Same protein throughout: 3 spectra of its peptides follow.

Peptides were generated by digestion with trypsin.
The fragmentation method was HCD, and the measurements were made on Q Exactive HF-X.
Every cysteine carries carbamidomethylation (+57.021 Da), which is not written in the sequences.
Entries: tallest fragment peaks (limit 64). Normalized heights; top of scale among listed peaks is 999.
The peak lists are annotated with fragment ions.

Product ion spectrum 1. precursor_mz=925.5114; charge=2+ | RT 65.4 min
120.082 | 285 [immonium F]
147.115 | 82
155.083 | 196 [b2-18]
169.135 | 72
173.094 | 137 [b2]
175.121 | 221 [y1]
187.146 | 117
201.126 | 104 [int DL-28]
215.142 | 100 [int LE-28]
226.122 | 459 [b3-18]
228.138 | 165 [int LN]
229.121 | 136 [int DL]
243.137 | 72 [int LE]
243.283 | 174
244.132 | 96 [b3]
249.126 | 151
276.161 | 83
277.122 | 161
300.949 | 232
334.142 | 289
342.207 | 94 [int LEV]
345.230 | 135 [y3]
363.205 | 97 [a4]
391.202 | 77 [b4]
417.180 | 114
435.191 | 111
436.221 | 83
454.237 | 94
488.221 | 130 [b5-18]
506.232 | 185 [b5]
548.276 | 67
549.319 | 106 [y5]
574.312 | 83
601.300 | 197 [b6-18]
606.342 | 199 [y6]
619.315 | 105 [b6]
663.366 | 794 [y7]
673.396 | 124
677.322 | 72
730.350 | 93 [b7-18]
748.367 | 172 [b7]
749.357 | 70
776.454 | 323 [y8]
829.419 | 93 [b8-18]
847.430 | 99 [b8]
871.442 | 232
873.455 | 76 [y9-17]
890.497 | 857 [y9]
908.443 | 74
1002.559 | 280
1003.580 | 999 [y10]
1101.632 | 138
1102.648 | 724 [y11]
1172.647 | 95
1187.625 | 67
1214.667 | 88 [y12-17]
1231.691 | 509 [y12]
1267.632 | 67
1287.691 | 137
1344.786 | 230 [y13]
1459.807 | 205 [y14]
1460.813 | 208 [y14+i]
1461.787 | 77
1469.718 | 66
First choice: ATAFDLEVLNLGGGFGIR
Confidence in the match: 99%
Probably co-isolated: FEGTEDAVDTIVQAVEK/2 at m/z 925.96, with 147.115 (y1) | 277.122 (b2) | 334.142 (b3) | 435.191 (b4) | 673.396 (y6) | 1002.559 (y9) | 1101.632 (y10) | 1287.691 (y12)

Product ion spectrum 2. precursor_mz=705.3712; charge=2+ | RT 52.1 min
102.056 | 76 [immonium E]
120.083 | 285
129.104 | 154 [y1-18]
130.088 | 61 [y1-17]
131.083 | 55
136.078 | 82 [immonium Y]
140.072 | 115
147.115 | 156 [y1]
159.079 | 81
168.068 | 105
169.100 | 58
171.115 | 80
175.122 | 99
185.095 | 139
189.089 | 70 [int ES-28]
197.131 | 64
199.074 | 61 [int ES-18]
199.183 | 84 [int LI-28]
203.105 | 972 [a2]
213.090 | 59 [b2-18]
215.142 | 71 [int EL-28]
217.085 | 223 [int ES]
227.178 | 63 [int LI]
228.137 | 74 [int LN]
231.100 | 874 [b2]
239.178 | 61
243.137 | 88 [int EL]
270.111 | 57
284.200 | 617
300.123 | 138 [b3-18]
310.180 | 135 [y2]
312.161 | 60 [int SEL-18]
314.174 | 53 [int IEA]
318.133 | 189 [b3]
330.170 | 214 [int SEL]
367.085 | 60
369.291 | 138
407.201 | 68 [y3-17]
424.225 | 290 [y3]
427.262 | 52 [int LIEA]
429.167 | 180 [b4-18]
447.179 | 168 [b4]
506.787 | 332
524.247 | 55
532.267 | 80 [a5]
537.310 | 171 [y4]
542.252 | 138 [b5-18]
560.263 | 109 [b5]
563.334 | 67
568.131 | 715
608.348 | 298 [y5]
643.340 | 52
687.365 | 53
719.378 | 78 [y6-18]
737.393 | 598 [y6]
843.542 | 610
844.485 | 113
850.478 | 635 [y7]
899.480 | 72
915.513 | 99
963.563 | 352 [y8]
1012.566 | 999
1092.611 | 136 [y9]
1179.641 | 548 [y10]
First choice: TESELIEALNYK
Confidence in the match: 99%

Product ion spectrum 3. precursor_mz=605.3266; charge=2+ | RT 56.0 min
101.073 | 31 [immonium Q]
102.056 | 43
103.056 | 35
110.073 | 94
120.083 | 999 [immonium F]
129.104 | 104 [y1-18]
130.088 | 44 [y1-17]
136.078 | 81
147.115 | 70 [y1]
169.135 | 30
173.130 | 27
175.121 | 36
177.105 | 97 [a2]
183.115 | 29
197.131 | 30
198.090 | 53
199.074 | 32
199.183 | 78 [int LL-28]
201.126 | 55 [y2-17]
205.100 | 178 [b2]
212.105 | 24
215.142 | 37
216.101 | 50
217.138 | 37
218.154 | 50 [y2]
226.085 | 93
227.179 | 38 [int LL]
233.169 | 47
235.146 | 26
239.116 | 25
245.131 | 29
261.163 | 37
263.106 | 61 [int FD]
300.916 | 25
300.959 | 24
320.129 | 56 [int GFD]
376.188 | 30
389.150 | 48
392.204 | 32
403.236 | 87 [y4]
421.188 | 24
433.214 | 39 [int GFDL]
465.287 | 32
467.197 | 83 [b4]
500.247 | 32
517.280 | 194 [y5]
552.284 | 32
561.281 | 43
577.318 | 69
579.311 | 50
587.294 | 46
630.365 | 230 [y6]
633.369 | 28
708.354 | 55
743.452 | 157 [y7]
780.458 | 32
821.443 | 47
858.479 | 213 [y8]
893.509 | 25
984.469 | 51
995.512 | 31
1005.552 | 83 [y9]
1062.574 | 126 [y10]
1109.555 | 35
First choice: FGFDLLNGQAK
Confidence in the match: 99%

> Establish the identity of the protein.
Diaminopimelate decarboxylase (lysA, A0AAW9KA19, Carnobacterium maltaromaticum).

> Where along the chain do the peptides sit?
TESELIEALNYK (116-127), FGFDLLNGQAK (180-190), ATAFDLEVLNLGGGFGIR (238-255).

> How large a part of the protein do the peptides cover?
Covered residues: 41/439 (9%).